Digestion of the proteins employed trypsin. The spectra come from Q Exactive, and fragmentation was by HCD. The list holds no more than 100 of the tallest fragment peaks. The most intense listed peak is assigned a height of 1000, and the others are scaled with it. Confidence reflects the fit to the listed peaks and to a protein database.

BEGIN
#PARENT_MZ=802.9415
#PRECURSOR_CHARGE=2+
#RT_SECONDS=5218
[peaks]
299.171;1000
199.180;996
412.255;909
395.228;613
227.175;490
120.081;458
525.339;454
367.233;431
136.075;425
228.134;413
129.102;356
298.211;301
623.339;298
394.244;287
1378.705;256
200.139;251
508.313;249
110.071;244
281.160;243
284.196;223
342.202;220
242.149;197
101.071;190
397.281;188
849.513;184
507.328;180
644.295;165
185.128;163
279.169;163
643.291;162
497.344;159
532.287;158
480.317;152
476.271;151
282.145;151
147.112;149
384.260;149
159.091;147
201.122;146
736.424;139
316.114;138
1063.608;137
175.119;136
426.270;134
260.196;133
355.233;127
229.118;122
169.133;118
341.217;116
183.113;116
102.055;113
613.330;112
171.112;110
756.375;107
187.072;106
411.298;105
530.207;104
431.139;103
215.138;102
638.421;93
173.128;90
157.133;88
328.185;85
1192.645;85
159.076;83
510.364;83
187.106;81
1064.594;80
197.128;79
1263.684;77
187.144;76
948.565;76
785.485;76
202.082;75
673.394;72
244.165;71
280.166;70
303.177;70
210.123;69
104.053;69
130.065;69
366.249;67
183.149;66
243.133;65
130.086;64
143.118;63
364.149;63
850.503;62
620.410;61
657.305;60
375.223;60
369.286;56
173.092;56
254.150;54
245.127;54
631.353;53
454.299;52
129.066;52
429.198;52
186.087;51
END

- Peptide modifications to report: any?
  No, there is none to report.

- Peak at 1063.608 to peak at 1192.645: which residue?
  The residue matching the gap of 129.037 is glutamate (E), residue mass 129.043.

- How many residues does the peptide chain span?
  The peptide has 14 residues.

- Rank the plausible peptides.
  LIDAEDVLIFTDLK
Probability: 99%

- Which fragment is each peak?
  imm E: 102.055
imm F: 120.081
y1-H2O: 129.102
y1-NH3: 130.086
y1: 147.112
a2: 199.180
b2: 227.175
y2: 260.196
DAE internal: 316.114
DVL internal: 328.185
b3: 342.202
FTD internal: 364.149
y3: 375.223
b4-H2O: 395.228
IDAE internal: 429.198
DAED internal: 431.139
y4: 476.271
y5: 623.339
b6: 657.305
y6: 736.424
b7: 756.375
y7: 849.513
y8: 948.565
y9: 1063.608
y10: 1192.645
y11: 1263.684
y12: 1378.705

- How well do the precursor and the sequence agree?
  The calculated m/z equals 802.9427; accordingly, the error equals -1.5 ppm.

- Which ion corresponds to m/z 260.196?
  Ion: y2. m/z: 260.196. Corresponds to the last 2 residues (LK), charge 1+.

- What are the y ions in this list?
  y1, y2, y3, y4, y5, y6, y7, y8, y9, y10, y11 and y12.